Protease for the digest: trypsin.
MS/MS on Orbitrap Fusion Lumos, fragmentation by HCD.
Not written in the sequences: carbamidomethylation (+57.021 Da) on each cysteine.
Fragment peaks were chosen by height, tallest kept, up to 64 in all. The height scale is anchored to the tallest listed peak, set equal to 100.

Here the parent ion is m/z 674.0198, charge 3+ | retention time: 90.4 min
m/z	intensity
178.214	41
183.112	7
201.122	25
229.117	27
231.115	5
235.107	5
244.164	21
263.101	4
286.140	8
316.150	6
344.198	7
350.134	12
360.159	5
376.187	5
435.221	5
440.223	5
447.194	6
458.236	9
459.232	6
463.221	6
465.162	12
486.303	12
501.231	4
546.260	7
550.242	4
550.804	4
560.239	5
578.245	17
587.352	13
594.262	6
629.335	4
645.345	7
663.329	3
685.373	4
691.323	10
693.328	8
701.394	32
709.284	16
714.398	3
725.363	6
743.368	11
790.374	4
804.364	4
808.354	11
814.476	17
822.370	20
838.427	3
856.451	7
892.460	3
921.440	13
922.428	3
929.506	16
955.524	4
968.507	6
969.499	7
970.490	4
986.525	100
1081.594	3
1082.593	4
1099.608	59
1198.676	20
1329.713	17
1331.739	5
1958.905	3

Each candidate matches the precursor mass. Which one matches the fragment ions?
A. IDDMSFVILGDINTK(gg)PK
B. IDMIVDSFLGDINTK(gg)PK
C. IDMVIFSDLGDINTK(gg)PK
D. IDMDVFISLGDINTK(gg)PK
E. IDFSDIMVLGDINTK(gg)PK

Pick E, IDFSDIMVLGDINTK(gg)PK.

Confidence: confident
Identified fragments:
  201.122 a2
  229.117 b2
  231.115 internal MV
  235.107 internal FS
  244.164 y2
  263.101 internal DF
  286.140 internal LGD
  316.150 internal SDI
  344.198 internal IMV
  350.134 internal DFS
  360.159 internal DIM
  376.187 b3
  435.221 a4
  440.223 internal NTK(gg)-H2O
  458.236 internal NTK(gg)
  463.221 b4
  465.162 internal DFSD
  486.303 y3
  560.239 b5-H2O
  578.245 b5
  587.352 y4
  663.329 a6
  691.323 b6
  701.394 y5
  804.364 b7-H2O
  814.476 y6
  822.370 b7
  921.440 b8
  929.506 y7
  968.507 y8-H2O
  969.499 y8-NH3
  986.525 y8
  1081.594 y9-H2O
  1082.593 y9-NH3
  1099.608 y9
  1198.676 y10
  1329.713 y11